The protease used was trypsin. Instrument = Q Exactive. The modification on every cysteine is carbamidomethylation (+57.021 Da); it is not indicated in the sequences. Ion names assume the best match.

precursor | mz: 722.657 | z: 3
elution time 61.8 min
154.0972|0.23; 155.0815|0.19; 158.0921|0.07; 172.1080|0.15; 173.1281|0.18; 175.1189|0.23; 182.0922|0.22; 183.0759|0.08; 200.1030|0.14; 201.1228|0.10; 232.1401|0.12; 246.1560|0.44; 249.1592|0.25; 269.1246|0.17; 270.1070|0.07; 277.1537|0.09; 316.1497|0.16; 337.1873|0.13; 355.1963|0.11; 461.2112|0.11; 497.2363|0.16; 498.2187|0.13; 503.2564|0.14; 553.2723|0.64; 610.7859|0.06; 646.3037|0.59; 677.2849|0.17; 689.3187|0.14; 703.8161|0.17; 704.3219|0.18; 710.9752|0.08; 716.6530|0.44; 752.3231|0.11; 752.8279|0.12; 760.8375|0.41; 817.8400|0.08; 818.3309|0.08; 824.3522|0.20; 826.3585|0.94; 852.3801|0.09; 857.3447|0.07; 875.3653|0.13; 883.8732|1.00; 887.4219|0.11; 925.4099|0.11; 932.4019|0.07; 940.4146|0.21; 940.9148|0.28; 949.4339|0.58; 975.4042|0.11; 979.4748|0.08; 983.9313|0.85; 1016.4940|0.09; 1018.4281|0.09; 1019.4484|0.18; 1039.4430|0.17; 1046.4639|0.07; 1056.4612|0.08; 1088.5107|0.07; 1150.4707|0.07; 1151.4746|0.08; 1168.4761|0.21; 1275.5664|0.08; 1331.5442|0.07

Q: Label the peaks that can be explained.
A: y1 +R = 175.1189; y2 +A = 246.1560; y4 +QE = 503.2564; y6 +GE = 689.3187; y7 +Y = 852.3801; y8 +P = 949.4339; y9²⁺ +R = 553.2723; y10²⁺ +D = 610.7859; y11²⁺ +A = 646.3037; y12²⁺ +D = 703.8161; y13²⁺ +N = 760.8375; y14²⁺ +M = 826.3585; y15²⁺ +D = 883.8732; y16²⁺ +L = 940.4146; y17²⁺ +S = 983.9313; y18²⁺ +A = 1019.4484; b2 +QA = 200.1030; y1-NH3 = 158.0921; y8-NH3 = 932.4019; y9-NH3 = 1088.5107; y13-NH3²⁺ = 752.3231; y14-NH3²⁺ = 817.8400; b2-H2O = 182.0922; b2-NH3 = 183.0759; b3-H2O = 269.1246; b3-NH3 = 270.1070; b5-H2O = 497.2363; b5-NH3 = 498.2187; b8-H2O = 857.3447; a2 = 172.1080; precursor-H2O³⁺ = 716.6530; internal-SL-CO = 173.1281; internal-SL = 201.1228; internal-SLD = 316.1497; y12²⁺ isotope = 704.3219; y13-NH3²⁺ isotope = 752.8279; y16²⁺ isotope = 940.9148

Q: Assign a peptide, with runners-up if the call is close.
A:
* QASLDMNDADRPYGEQEAR (99%)

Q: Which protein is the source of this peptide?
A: UBE2Q (MEDL_34767, A0A8S3SRH1), residues 623 to 641.